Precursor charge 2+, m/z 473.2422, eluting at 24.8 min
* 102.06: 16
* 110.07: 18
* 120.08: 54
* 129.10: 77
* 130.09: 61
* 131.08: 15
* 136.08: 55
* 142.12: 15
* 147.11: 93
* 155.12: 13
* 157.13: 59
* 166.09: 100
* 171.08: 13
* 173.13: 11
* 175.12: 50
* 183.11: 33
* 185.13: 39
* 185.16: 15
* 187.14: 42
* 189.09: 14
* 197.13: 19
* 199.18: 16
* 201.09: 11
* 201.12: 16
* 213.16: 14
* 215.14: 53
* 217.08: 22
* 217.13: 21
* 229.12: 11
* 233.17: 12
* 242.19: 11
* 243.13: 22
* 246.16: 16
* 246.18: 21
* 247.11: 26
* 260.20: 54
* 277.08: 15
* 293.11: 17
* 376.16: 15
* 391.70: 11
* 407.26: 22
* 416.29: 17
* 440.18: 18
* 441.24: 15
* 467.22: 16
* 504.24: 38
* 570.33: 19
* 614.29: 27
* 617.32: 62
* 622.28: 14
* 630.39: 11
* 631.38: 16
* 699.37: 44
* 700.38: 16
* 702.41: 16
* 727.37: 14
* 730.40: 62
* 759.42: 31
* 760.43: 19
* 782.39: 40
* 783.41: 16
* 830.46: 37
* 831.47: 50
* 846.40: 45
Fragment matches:
y1	147.11
y2	260.20
y3	407.26
y4	570.33
y5	699.37
y6	846.40
b2	247.11
b3	376.16
y1-H2O	129.10
y1-NH3	130.09
y2-H2O	242.19
b2-CH4SO	183.11
b5-CH4SO	622.28
precursor-CH4SO(2+)	441.24
internal EYF	440.18
immonium E	102.06
immonium F	120.08
immonium Y	136.08
Ranking:
#1 VM(+15.99)EYFIK, probability 99%
Precursor mass error: +2.2 ppm
Backbone bonds with an ion: 6 of 6
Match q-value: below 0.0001
Stretches of unproven order: none

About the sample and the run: Sample from Arabidopsis thaliana. The sample: strain: Col-0; material: seedling nuclei; time: 15-day-old seedlings; medium: MS medium with 1% sucrose; extract: nuclear protein extract. Peptides were produced with trypsin as the protease. Data were collected on Q Exactive Plus.